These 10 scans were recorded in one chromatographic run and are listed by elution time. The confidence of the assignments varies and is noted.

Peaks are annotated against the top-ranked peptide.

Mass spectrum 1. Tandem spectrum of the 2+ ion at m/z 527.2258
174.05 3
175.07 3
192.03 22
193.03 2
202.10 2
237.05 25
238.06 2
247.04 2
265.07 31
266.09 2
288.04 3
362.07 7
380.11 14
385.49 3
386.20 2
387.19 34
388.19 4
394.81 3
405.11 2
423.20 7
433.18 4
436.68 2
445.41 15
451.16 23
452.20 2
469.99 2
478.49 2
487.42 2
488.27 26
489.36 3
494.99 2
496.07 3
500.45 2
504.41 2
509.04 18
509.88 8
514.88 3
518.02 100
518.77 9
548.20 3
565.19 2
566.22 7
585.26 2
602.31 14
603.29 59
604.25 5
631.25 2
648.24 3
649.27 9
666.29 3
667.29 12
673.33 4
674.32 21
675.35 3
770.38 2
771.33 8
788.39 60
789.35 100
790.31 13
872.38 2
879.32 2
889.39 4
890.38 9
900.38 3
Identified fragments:
- y1 +R, 175.07
- y3 +PD, 387.19
- y4 +T, 488.27
- y5 +N[Deamidated], 603.29
- y6 +A, 674.32
- y7 +D, 789.35
- y8 +T, 890.38
- b2 +YT, 265.07
- b3 +D, 380.11
- b4 +A, 451.16
- b5 +N[Deamidated], 566.22
- b6 +T, 667.29
- b8 +PD, 879.32
- y5-H2O, 585.26
- y7-H2O, 771.33
- y8-H2O, 872.38
- b3-H2O, 362.07
- b4-H2O, 433.18
- b5-H2O, 548.20
- b6-H2O, 649.27
- a2, 237.05
- a4, 423.20
- prec-H2O 2+, 518.02
- y3 13C, 388.19
- b4 13C, 452.20
- y4 13C, 489.36
- y5 13C, 604.25
- y6 13C, 675.35
- y7 13C, 790.31
Matches:
#1 YTDAN[Deamidated]TPDR, firm

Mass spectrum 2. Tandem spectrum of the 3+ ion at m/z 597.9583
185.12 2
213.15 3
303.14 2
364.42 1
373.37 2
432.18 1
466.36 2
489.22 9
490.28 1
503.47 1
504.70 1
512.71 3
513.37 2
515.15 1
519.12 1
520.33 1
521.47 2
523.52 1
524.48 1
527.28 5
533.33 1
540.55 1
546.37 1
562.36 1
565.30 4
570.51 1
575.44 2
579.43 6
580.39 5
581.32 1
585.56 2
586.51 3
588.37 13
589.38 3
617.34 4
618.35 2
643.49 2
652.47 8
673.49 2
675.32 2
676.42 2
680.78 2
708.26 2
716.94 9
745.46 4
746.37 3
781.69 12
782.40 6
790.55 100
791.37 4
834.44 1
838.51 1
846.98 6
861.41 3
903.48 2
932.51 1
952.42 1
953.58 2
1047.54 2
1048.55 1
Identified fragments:
- y4, 489.22
- y5 +Q, 617.34
- y11 2+, 673.49
- y12 2+ +S, 716.94
- y13 2+ +F, 790.55
- y13 3+, 527.28
- y14 2+ +L, 846.98
- b2 +VL, 213.15
- b7, 861.41
- b10 2+ +GQ[Deamidated]Q, 588.37
- b11 2+ +Q, 652.47
- b10-H2O 2+, 579.43
- b11-H2O 2+, 643.49
- a2, 185.12
- y13-H2O 2+ or y13-NH3 2+, 781.69
- y4 13C, 490.28
- y5 13C, 618.35
Matches:
#1 VLFSREEGQ[Deamidated]QQGEQR, fair
#2 VLFSREEGQQ[Deamidated]QGEQR, speculative
The fragments leave the site open.

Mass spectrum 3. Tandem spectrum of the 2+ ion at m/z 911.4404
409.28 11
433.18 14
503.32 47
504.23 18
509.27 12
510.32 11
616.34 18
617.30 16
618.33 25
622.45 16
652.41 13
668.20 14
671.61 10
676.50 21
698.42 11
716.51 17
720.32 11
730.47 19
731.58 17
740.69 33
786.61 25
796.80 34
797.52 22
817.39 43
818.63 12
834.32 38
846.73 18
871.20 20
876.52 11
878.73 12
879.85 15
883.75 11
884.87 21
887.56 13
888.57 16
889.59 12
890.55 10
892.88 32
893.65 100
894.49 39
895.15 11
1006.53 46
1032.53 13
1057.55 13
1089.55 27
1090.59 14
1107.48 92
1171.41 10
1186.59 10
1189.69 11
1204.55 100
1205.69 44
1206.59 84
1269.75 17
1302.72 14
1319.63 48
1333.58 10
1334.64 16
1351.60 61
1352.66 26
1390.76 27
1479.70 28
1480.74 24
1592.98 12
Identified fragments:
- y5, 503.32
- y6 +L, 616.34
- y7 +N, 730.47
- y8 +S, 817.39
- y8 2+, 409.28
- y10 +NT, 1032.53
- y11 +G, 1089.55
- y12 +N[Deamidated], 1204.55
- y13 +F, 1351.60
- y13 2+, 676.50
- y14 +Q, 1479.70
- y14 2+, 740.69
- y15 2+ +I, 796.80
- b5, 618.33
- b11, 1206.59
- b12 +L, 1319.63
- y12-H2O, 1186.59
- y13-H2O, 1333.58
- y13-NH3, 1334.64
- y5 13C, 504.23
- y11 13C, 1090.59
- y12 13C, 1205.69
- y13 13C, 1352.66
- y14 13C, 1480.74
Matches:
#1 TQIQFN[Deamidated]GNTSNLGSSPR, firm

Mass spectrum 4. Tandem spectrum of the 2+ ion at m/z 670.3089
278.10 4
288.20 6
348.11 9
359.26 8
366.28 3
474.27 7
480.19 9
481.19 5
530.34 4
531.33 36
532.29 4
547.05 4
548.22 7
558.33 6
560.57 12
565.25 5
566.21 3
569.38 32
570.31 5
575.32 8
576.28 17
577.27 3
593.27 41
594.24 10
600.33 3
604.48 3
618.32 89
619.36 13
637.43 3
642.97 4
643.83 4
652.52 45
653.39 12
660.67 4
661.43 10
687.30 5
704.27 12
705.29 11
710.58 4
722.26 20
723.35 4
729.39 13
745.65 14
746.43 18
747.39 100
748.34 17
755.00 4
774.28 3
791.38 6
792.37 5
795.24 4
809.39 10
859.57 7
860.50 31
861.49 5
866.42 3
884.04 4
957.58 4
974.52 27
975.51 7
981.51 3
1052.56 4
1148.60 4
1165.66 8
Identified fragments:
- y2 +LR, 288.20
- y3 +A, 359.26
- y4 +D, 474.27
- y5 +G, 531.33
- y6 +S, 618.32
- y7 +Q[Deamidated], 747.39
- y8 +L, 860.50
- y9 +N, 974.52
- y10 2+ +Y, 569.38
- b3 +DSY, 366.28
- b4 +N, 480.19
- b5 +L, 593.27
- b6 +Q[Deamidated], 722.26
- b7 +S, 809.39
- b8 +G, 866.42
- b9 +D, 981.51
- b10 +A, 1052.56
- b11 +L, 1165.66
- y6-H2O, 600.33
- y7-H2O, 729.39
- y9-NH3, 957.58
- b3-H2O, 348.11
- b5-H2O, 575.32
- b5-NH3, 576.28
- b6-H2O, 704.27
- b7-H2O, 791.38
- a5, 565.25
- prec-H2O 2+, 661.43
- y5 13C, 532.29
- b5-NH3 13C, 577.27
- b5 13C, 594.24
- y6 13C, 619.36
- b6 13C, 723.35
- y7 13C, 748.34
- y8 13C, 861.49
- y9 13C, 975.51
Matches:
#1 DSYNLQ[Deamidated]SGDALR, good
#2 DSYN[Deamidated]LQSGDALR, speculative
The fragments leave the site open.

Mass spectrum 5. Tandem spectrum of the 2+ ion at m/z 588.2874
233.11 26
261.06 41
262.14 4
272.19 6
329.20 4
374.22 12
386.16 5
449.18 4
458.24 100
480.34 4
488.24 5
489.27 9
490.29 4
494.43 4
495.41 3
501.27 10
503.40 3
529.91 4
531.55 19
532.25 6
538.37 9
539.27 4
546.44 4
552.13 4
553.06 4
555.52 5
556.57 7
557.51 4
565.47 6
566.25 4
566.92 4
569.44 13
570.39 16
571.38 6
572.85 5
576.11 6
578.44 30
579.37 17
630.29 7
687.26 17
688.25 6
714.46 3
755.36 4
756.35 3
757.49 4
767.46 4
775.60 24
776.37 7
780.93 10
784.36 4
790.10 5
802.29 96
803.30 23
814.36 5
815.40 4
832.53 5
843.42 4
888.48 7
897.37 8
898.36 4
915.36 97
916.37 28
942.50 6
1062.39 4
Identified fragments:
- y2 +PR, 272.19
- y3 +N, 386.16
- y4 +D, 501.27
- y5 +E, 630.29
- y6 +G, 687.26
- y7 +N[Deamidated], 802.29
- y8 +L, 915.36
- y8 2+, 458.24
- y9 +F, 1062.39
- b2 +IF, 261.06
- b3 +L, 374.22
- b4 +N[Deamidated], 489.27
- y7-H2O, 784.36
- y8-H2O, 897.37
- a2, 233.11
- b4 13C, 490.29
- y6 13C, 688.25
- y7 13C, 803.30
- y8 13C, 916.37
Matches:
#1 IFLN[Deamidated]GEDNPR, firm

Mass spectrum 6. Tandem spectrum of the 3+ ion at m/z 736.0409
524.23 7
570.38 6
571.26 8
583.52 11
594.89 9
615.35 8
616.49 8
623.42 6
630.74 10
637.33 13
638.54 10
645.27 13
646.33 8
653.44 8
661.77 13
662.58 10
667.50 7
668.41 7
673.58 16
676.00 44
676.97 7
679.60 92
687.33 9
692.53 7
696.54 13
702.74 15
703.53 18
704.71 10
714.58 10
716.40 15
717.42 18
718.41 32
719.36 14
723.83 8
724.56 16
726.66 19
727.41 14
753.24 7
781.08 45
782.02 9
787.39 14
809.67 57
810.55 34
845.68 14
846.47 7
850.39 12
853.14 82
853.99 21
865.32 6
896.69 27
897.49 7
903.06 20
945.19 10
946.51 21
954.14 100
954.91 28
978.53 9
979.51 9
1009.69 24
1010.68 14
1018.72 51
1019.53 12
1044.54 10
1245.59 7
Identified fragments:
- y7, 645.27
- y8 +A, 716.40
- y9 +A, 787.39
- y13 2+, 583.52
- y15 2+ +GQ, 676.00
- y17 2+ +PL, 781.08
- y18 2+ +G, 809.67
- y19 2+ +S, 853.14
- y20 2+ +S, 896.69
- y21 2+ +N[Deamidated], 954.14
- y22 2+ +E, 1018.72
- y22 3+, 679.60
- b19 2+, 845.68
- y6-H2O, 570.38
Matches:
#1 GIEN[Deamidated]SSGPLGQGHALAAGAAVAEK, good

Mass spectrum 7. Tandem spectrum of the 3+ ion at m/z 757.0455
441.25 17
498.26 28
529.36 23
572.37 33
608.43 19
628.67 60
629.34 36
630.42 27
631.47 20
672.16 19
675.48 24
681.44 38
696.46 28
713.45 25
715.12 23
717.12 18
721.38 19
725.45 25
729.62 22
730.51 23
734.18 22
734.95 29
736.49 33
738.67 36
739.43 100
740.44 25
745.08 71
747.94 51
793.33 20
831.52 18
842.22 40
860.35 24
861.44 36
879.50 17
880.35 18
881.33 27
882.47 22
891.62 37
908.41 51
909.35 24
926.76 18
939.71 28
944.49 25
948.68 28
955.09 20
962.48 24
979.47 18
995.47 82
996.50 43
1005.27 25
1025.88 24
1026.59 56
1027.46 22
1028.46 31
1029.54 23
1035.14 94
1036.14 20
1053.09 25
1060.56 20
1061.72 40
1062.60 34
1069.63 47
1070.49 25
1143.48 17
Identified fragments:
- y5, 608.43
- y6 +Q, 736.49
- y7 +G, 793.33
- y8 +N[Deamidated], 908.41
- y9 +S, 995.47
- y17 2+, 891.62
- y20 2+ +SEA, 1035.14
- b9, 860.35
- b11 +TV, 1060.56
- b14 2+ +TLS, 681.44
- b15 2+ +N[Deamidated], 738.67
- b17 2+ +GQ, 831.52
- b19 2+ +SF, 948.68
- b12-H2O 2+, 572.37
- y8 13C, 909.35
- y9 13C, 996.50
Matches:
#1 TVSEATDGVTVTLSN[Deamidated]GQSFNIK, good

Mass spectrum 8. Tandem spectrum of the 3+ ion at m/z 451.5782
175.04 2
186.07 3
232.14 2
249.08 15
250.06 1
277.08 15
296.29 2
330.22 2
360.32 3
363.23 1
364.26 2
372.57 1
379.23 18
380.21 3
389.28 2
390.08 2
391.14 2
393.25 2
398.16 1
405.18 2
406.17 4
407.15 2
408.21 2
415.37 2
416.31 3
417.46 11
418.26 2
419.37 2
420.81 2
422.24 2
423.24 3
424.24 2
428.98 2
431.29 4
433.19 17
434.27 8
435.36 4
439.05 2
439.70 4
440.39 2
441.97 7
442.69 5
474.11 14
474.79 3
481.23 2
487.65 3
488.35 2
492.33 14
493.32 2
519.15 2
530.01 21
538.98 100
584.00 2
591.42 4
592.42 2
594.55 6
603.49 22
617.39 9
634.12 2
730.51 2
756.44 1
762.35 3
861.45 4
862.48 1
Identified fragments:
- y3 +FGR, 379.23
- y4 +L, 492.33
- y5 +V, 591.42
- y6 2+ +K, 360.32
- y8 2+ +IN[Deamidated], 474.11
- y9 2+ +E, 538.98
- y10 2+ +E, 603.49
- b2 +FE, 277.08
- b3 +E, 406.17
- b6 +IN[Deamidated]K, 762.35
- b7 +V, 861.45
- b7 2+, 431.29
- y9-H2O 2+, 530.01
- b7-H2O 2+, 422.24
- a2, 249.08
- y3 13C, 380.21
- y4 13C, 493.32
- y5 13C, 592.42
- b7 13C, 862.48
Matches:
#1 FEEIN[Deamidated]KVLFGR, firm

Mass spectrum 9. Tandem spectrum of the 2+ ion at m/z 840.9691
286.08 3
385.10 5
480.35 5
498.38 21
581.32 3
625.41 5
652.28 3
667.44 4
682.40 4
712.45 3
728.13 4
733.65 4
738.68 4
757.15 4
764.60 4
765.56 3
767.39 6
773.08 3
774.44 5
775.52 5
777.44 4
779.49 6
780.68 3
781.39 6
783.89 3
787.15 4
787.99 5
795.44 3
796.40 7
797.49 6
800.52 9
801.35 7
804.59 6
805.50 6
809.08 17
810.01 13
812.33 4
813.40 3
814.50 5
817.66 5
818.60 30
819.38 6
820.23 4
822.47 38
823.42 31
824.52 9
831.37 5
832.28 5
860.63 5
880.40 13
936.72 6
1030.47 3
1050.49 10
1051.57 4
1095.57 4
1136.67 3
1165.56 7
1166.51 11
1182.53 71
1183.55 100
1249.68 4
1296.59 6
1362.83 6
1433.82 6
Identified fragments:
- y10, 1183.55
- y11 +I, 1296.59
- b4, 385.10
- b5 +I, 498.38
- b7 +PW, 781.39
- b8 +V, 880.40
- b10 +QQ, 1136.67
- b11 +I, 1249.68
- b12 +L, 1362.83
- b13 +A, 1433.82
- y10-H2O, 1165.56
- y10-NH3, 1166.51
- b5-H2O, 480.35
Matches:
#1 VTALIPWVQQILANN[Deamidated], good
#2 VTALIPWVQQILAN[Deamidated]N, speculative
The fragments leave the site open.

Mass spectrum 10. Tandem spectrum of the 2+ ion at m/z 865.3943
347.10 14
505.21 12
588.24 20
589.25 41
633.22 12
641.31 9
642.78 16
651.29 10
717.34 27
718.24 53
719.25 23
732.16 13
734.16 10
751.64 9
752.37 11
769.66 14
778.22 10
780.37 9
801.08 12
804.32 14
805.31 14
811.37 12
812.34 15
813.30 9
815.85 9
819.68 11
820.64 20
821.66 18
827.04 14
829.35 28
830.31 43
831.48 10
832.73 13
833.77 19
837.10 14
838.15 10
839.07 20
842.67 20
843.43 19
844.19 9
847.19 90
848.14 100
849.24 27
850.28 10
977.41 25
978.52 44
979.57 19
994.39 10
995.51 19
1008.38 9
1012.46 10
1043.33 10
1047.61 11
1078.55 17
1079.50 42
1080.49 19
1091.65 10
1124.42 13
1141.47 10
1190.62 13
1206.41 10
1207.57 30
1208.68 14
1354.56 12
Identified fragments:
- y3 +N[Deamidated]GR, 347.10
- y5 +NQ, 589.25
- y6 +E, 718.24
- y8 +LF, 978.52
- y9 +T, 1079.50
- y10 +Q, 1207.57
- y11 +F, 1354.56
- b6, 651.29
- b7 +T, 752.37
- b9 +LF, 1012.46
- b10 +E, 1141.47
- b5-H2O, 505.21
- b6-H2O, 633.22
- b9-H2O, 994.39
- b9-NH3, 995.51
- b10-NH3, 1124.42
- y6 13C, 719.25
- y8 13C, 979.57
- y9 13C, 1080.49
- y10 13C, 1208.68
Matches:
#1 SSNSFQTLFENQN[Deamidated]GR, good

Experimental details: Protease: trypsin. The peptide ions were fragmented by CID; the mass spectrometer was LTQ Orbitrap Velos. Fragment tolerance: 0.5 m/z.